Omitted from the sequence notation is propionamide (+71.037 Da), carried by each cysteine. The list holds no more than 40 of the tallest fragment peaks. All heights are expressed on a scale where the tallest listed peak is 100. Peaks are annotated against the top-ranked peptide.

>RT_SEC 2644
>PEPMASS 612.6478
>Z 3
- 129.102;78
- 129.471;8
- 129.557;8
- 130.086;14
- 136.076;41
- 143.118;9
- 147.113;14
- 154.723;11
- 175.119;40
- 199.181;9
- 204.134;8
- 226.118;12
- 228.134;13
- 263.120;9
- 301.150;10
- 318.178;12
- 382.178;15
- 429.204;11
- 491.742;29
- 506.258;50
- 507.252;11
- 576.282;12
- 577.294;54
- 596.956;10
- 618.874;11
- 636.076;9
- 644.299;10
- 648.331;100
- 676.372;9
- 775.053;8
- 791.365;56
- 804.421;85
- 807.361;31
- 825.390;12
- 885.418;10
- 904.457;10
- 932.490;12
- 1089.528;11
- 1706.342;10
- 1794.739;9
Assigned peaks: y1 +K (147.113), y2 +G (204.134), y3 +N (318.178), y5 +ST (506.258), y6 +A (577.294), y7 +A (648.331), y9 +GV (804.421), y10 +Q (932.490), b4 (429.204), b5 +F (576.282), b7 +TN (791.365), b8 +L (904.457), b10 +QG (1089.528), y1-H2O (129.102), y1-NH3 (130.086), y3-NH3 (301.150), b2-NH3 (226.118), internal NL (228.134)
Best hit: NKGEFTNLQGVAASTNGK, 99%
Modifications: none
Chemical formula: C77H126N24O28
Calculated monoisotopic mass: 1834.9173 Da
Bond coverage: 12 of 17
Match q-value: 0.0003
Protein match: Tripartite motif-containing protein 2 (TRIM2, Q9C040)
Species: Homo sapiens
Neutral mass: 1834.922 Da

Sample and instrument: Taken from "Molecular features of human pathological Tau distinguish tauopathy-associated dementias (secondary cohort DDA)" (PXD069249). organism=Homo sapiens. Sample details: material: brain tissue, Brodmann area 39; extract: sarkosyl-insoluble fraction; clinical group: progressive supranuclear palsy. The enzyme used for digestion was trypsin. The instrument was Q Exactive HF, and the fragmentation method was HCD.